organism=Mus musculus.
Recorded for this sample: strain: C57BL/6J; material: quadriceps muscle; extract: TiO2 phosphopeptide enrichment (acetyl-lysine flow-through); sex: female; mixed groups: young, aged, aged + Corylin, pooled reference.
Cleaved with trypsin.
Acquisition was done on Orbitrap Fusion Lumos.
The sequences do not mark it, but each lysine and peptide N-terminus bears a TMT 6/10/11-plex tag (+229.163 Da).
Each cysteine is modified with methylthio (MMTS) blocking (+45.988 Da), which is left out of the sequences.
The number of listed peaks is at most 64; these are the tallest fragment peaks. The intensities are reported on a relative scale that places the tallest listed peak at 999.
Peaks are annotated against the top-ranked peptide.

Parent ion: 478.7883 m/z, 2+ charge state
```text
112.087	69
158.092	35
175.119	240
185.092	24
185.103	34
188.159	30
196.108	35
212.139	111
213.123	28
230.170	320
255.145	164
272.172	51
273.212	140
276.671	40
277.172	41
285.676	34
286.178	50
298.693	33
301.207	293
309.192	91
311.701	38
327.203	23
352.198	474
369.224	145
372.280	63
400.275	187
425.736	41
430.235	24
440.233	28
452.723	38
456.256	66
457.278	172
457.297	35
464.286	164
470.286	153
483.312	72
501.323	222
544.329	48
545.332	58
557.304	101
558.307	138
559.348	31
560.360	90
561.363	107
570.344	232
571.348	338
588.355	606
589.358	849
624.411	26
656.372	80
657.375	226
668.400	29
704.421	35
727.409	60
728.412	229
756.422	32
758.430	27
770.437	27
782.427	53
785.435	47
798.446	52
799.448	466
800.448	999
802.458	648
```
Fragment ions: 175.119 y1 | 272.172 y2 | 369.224 y3 | 456.256 y4 | 557.304 y5 | 656.372 y6 | 301.207 b1 | 400.275 b2 | 501.323 b3 | 588.355 b4 | 158.092 y1-NH3 | 255.145 y2-NH3 | 352.198 y3-NH3 | 483.312 b3-H2O | 570.344 b4-H2O | 273.212 a1 | 372.280 a2 | 560.360 a4 | 112.087 R-NH3 immonium | 230.170 whole tag
Rank 1: AVTSPPR (confident)
Formula: C39[13C]4H74N11[15N]O12 | Calculated mass: 955.5654 Da | Mass error: -3.5 ppm | Bonds covered: 6 of 6 | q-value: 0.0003 | Protein: Titin (Ttn, A2ASS6) | Residues: 34448-34454 | Observed mass: 955.562 Da | Stretches of unproven order: none